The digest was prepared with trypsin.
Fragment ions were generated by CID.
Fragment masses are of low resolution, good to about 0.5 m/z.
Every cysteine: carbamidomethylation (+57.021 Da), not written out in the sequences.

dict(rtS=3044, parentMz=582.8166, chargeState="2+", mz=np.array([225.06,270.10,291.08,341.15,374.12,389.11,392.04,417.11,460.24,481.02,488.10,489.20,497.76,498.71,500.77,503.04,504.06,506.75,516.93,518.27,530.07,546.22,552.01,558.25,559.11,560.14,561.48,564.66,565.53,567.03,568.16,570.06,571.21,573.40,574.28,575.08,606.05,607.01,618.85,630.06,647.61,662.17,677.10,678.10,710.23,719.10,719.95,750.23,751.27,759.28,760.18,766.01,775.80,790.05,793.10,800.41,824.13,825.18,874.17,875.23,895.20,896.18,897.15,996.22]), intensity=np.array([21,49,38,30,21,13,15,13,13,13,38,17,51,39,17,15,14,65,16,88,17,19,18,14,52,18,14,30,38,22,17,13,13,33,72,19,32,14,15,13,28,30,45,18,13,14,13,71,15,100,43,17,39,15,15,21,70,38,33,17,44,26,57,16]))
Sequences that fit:
  GLVAFADVTSGK, probability 99%
Calculated mass: 1163.6186 Da | Error: +0.0 ppm | Bond coverage: 7 of 11 | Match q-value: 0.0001 | Precursor neutral mass: 1163.619 Da | Order taken from the database: G1-L2, D7-V8, S10-K12
Marked peaks:
* 824.13 = y8
* 559.11 = b6
* 497.76 = y10 2+
* 270.10 = b3
* 677.10 = y7
* 895.20 = y9
* 825.18 = y8 M+1
* 488.10 = b5
* 291.08 = y3
* 573.40 = precursor-H2O 2+
* 874.17 = b9
* 606.05 = y6
* 341.15 = b4
* 896.18 = y9 M+1
* 560.14 = b6 M+1
* 678.10 = y7 M+1
* 875.23 = b9 M+1
* 489.20 = b5 M+1
* 392.04 = y4
* 607.01 = y6 M+1